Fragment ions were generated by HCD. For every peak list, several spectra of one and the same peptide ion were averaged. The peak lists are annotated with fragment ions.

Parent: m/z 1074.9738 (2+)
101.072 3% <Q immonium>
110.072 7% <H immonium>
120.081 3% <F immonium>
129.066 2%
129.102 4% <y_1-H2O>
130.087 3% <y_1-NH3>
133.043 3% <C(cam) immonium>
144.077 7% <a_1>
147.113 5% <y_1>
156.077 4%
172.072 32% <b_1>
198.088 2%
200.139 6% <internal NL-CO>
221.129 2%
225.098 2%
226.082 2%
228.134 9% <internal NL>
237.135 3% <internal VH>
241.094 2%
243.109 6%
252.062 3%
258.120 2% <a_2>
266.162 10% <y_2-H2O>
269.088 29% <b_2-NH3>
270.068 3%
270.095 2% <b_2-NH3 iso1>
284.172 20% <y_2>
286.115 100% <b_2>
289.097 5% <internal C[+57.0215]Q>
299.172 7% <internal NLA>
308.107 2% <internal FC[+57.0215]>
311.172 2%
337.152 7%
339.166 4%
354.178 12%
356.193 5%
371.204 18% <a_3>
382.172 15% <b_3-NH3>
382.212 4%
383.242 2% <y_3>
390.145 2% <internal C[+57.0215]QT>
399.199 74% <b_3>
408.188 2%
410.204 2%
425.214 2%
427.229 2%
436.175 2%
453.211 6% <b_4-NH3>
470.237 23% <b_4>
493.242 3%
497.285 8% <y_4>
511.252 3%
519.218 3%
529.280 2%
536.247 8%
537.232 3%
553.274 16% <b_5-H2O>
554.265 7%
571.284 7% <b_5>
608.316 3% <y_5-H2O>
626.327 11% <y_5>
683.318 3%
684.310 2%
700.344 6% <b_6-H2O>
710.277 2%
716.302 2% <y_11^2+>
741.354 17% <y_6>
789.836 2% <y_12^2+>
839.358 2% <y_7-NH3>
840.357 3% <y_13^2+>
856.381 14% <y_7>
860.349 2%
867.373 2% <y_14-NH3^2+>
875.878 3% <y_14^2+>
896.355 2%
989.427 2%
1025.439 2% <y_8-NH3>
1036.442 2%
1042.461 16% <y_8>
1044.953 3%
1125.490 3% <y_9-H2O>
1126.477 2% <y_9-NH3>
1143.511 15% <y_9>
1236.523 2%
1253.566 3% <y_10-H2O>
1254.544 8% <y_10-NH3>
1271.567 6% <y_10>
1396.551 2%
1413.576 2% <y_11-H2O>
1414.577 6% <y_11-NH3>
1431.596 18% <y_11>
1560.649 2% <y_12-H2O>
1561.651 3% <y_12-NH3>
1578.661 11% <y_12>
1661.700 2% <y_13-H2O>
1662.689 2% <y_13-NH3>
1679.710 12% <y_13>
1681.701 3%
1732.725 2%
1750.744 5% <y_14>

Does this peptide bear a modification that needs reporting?
Yes, report carbamylation on the N-terminus and carbamidomethylation on C7.

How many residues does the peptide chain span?
It has 17 residues.

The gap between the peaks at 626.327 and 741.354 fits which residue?
The match is aspartate (D): gap 115.027, residue mass 115.027.

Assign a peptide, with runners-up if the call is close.
  [+43.0058]-QNLATFC[+57.0215]QTWDDENVHK (confidence 99%)